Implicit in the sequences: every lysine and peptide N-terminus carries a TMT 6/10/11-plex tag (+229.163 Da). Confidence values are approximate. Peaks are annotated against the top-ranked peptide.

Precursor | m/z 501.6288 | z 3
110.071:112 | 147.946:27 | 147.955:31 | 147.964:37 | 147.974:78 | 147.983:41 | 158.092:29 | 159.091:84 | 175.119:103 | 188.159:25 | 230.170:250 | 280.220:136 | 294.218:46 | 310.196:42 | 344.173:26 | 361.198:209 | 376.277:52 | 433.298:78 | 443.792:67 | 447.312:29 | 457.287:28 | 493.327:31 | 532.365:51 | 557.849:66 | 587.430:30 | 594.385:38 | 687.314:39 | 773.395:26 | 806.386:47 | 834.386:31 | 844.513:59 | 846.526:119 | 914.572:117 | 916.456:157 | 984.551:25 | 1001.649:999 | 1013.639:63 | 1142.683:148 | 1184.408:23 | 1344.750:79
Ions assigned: 175.119 y1, 361.198 y2, 916.456 y7, 587.430 b1, 294.218 b1^2+, 914.572 b4, 1013.639 b5, 1142.683 b6, 158.092 y1-NH3, 344.173 y2-NH3, 159.091 immonium W, 230.170 whole tag
Top hit: KPTEVEWR
Certainty: 98%
PTMs: only the fixed ones; Molecular formula: C63[13C]8H113N15[15N]2O18; Monoisotopic mass: 1501.8659 Da; Mass error: -0.9 ppm; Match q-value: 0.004; Taxon: Canis lupus; Neutral mass: 1501.865 Da

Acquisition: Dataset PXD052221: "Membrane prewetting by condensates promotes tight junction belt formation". Sampled organism(s): Canis lupus familiaris. Sample conditions: strain: MDCK-II. The digest was prepared with trypsin. Run on Orbitrap Fusion Lumos.